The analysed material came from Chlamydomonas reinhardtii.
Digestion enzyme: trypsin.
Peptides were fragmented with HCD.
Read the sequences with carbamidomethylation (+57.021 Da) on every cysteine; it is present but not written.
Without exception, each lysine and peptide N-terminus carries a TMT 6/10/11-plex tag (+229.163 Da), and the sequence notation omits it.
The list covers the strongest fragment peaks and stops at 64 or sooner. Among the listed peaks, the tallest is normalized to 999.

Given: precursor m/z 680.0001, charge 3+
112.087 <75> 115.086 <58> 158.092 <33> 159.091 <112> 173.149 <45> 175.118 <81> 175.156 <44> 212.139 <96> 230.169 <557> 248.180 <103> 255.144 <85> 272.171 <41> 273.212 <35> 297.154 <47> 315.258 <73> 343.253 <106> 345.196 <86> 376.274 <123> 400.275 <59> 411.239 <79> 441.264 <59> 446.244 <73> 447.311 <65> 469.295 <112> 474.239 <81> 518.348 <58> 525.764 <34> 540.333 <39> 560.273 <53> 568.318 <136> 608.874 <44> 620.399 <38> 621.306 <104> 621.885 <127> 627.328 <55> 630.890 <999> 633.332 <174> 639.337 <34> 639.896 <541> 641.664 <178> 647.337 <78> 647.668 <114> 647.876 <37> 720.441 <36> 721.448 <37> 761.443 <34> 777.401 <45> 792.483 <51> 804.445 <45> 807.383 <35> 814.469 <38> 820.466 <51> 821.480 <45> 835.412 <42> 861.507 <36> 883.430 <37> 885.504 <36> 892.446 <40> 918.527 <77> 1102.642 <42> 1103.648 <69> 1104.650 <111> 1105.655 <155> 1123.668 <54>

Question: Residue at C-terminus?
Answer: R = arginine.

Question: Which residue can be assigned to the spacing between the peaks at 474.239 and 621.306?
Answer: The distance between the peaks is 147.067, which fits the residue mass of phenylalanine (F), 147.068.

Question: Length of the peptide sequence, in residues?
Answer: Number of residues: 14.

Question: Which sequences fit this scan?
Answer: DEFWSRS[+79.9663]PRPAQPR
Certainty: strong
Next best: none close

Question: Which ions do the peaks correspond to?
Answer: imm(R-NH3) at 112.087, y1-NH3 at 158.092, imm(W) at 159.091, y1 at 175.118, intact tag at 230.169, y2-NH3 at 255.144, y2 at 272.171, b1 at 345.196, y7²⁺ at 411.239, a2 at 446.244, b2 at 474.239, b6²⁺ at 525.764, b7-H3PO4²⁺ at 560.273, y5 at 568.318, b3 at 621.306, p-H3PO4³⁺ at 647.337, p-H3PO4³⁺ M+1 at 647.668, y7-NH3 at 804.445, b4 at 807.383

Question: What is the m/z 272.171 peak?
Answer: Identity of m/z 272.171: y2 - the last 2 residues (PR), charge 1+.

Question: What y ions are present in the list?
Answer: y1, y2, y5 and y7.